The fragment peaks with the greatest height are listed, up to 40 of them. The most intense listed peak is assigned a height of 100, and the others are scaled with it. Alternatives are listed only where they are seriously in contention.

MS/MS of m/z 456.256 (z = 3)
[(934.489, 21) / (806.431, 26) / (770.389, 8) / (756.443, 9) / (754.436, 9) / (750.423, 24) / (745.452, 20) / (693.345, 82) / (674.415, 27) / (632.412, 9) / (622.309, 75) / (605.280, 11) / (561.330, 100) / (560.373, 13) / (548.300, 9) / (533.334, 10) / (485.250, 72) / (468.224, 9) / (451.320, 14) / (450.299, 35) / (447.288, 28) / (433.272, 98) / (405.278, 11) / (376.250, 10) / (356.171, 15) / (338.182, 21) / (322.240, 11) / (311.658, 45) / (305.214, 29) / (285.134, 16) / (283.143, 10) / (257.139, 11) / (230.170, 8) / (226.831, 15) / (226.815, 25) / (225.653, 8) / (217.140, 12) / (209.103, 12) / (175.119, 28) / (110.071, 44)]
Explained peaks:
m/z 561.33: b2
m/z 433.27: b1
m/z 693.35: y5
m/z 622.31: y4
m/z 485.25: y3
m/z 311.66: y4++
m/z 110.07: imm. H
m/z 305.21: intact tag
m/z 175.12: y1
m/z 674.42: b3
m/z 806.43: y6
m/z 934.49: y7
m/z 338.18: y2
m/z 745.45: b4
m/z 285.13: internal HF
m/z 356.17: internal AHF
m/z 209.10: internal AH
m/z 257.14: internal HF-CO
m/z 605.28: y4-NH3
m/z 405.28: a1
m/z 533.33: a2
m/z 468.22: y3-NH3
Candidate: (+304.21)-QQLAHFYR, 99%
Molecular formula: C57[13C]7H96N16[15N]2O15 | Backbone bonds with an ion: 7 of 7 | Taxon: Bdellovibrio bacteriovorus | Neutral mass: 1365.746 Da | Order taken from the database: none

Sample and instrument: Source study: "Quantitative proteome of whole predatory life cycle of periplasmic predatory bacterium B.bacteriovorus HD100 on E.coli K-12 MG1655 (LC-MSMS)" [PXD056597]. Organism(s): Bdellovibrio bacteriovorus HD100. Sample details: strain: HD100 and K-12 MG1655; material: cell pellet; genotype: wild type; medium: Ca/HEPES buffer. Digestion: trypsin. Data were collected on Orbitrap Fusion Lumos.